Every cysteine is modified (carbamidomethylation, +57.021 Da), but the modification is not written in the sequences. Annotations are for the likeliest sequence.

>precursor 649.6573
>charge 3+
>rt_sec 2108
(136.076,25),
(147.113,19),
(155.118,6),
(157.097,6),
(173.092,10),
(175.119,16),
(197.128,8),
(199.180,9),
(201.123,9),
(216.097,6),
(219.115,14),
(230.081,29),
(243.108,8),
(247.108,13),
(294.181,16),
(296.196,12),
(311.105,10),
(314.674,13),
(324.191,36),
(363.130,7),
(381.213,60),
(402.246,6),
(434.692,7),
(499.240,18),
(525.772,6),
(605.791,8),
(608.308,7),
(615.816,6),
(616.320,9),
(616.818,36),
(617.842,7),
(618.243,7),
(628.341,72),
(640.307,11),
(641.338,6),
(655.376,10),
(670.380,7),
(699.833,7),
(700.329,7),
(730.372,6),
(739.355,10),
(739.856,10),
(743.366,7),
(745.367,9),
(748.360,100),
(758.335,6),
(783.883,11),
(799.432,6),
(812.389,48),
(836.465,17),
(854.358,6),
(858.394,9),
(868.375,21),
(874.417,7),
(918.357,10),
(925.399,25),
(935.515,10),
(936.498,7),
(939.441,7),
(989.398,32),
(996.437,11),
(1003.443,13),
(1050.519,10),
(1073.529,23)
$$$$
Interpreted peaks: 175.12 = y1 +R | 402.25 = y3 +VQ | 628.34 = y5 +PE | 314.67 = y5++ | 743.37 = y6 +D | 858.39 = y7 +D | 1073.53 = y9 +SK | 605.79 = y10++ +H | 699.83 = y12++ +TS | 748.36 = y13++ +P | 783.88 = y14++ +A | 812.39 = y15++ +G | 324.19 = b3 +[Gln->pyro-Glu]-QLV | 381.21 = b4 +G | 640.31 = y11-H2O++ | 739.36 = y13-H2O++ | 700.33 = b14-NH3++ | 197.13 = a2 | 296.20 = a3 | 157.10 = internal VG | 739.86 = y13-H2O++ isotope
Top candidate: [Gln->pyro-Glu]-QLVGAPTSHSKDDPEVQR 99%
Modified residues: cyclisation to pyroglutamate on the N-terminus
Calculated monoisotopic mass: 1945.9494 Da
Share of listed intensity explained: 48%
Backbone bonds with an ion: 11 of 17
From protein: Cysteine proteinase CG12163 (100123649, A0A7M7G8P9)
Residues: 594-611
Species: Nasonia vitripennis

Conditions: Organism of origin: Nasonia vitripennis. The sample was digested using trypsin. Which instrument? Q Exactive HF.